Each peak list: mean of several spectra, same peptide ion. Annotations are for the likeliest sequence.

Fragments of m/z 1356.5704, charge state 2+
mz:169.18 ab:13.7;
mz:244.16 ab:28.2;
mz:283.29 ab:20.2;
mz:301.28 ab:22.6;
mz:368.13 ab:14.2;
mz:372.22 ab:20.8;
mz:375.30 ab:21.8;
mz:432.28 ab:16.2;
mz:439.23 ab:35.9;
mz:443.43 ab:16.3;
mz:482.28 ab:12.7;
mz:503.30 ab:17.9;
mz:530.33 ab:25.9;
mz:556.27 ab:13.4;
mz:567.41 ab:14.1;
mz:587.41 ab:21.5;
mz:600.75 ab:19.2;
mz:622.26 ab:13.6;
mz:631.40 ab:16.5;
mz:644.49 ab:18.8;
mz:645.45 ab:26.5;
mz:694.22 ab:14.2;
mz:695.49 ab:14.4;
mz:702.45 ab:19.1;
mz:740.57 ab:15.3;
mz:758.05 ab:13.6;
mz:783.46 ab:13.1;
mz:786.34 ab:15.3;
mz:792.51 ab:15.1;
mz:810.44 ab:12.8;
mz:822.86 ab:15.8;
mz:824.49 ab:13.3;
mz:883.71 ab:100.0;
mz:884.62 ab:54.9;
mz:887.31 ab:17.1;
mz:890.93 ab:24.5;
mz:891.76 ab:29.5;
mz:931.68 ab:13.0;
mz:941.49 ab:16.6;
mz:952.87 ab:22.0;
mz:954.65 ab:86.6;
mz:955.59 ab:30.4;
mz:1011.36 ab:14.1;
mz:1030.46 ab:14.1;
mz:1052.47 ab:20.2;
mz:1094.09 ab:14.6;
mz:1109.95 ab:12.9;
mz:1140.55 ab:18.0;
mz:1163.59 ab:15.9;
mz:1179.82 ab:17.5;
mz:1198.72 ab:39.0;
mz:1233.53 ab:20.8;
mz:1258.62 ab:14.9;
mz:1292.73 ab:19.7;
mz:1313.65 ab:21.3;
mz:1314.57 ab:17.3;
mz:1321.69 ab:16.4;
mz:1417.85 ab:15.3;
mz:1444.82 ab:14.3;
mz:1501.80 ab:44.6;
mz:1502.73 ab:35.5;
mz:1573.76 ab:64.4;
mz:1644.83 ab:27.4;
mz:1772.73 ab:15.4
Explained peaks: y2 +PK = 244.16; y3 +G = 301.28; y4 +A = 372.22; y5 +A = 443.43; y6 +S = 530.33; y7 +G = 587.41; y8 +G = 644.49; y10 +AA = 786.34; y11 +P = 883.71; y12 +A = 954.65; y14 +ED = 1198.72; y15 +D = 1313.65; y16 +M = 1444.82; y17 +G = 1501.80; b3 +M[Oxidation]YQ = 439.23; b5 +GA = 567.41; b7 +GA = 695.49; b8 +D = 810.44; b9 +M = 941.49; b12 +GAA = 1140.55; b8-H2O = 792.51; b11-NH3 = 1052.47; a2 or y3-H2O = 283.29; y11 M+1 = 884.62; y12 M+1 = 955.59; y15 M+1 = 1314.57; y17 M+1 = 1502.73
Proposed sequence: M[Oxidation]YQGAGADMGAAAGMDEDAPAAGGSAAGPK
Estimated confidence: secure, 99%
PTMs: oxidation on M1
Molecular formula: C109H170N32O43S3
Theoretical neutral mass: 2711.1262 Da
Intensity explained: 53%
Bond coverage: 20 of 29

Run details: This one is from Zea mays. Fragmentation by HCD. Fragment m/z values are accurate only to about 0.5.